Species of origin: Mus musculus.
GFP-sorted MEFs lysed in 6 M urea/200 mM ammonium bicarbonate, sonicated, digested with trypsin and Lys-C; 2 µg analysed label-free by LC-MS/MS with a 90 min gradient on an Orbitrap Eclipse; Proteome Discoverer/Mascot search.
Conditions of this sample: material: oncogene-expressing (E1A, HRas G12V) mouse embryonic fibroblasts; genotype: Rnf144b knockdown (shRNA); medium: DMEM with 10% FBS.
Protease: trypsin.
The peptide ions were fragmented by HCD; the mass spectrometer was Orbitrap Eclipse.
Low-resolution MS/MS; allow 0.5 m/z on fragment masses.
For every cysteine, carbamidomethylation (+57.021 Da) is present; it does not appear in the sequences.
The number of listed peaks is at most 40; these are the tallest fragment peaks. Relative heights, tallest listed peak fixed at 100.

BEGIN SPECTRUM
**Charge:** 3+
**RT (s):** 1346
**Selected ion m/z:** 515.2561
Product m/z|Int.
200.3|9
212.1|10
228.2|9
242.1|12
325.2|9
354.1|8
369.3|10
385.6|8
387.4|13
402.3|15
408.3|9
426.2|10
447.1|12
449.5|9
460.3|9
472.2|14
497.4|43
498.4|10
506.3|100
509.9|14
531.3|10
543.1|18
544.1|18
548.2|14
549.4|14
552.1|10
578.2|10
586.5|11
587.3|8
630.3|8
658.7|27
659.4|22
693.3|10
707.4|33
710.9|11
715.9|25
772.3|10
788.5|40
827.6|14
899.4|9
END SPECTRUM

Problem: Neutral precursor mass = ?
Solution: M = (m/z − 1.00728) × 3 = 1542.746 Da.

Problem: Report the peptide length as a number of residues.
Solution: Residues: 14.

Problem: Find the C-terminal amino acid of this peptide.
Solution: The residue is lysine (K).

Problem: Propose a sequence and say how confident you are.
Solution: LNTQGSHLGSCIEK
Assignment confidence: 0.99
Runners-up: -

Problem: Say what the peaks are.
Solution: y4 at 549.4, y6 +GS at 693.3, y12++ at 658.7, y13++ +N at 715.9, b2 +LN at 228.2, b8++ at 426.2, b11++ +GSC at 578.2, y4-H2O at 531.3, a2 at 200.3

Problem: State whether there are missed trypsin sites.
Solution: No site was missed.

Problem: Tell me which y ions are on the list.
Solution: y4, y6, y12 and y13.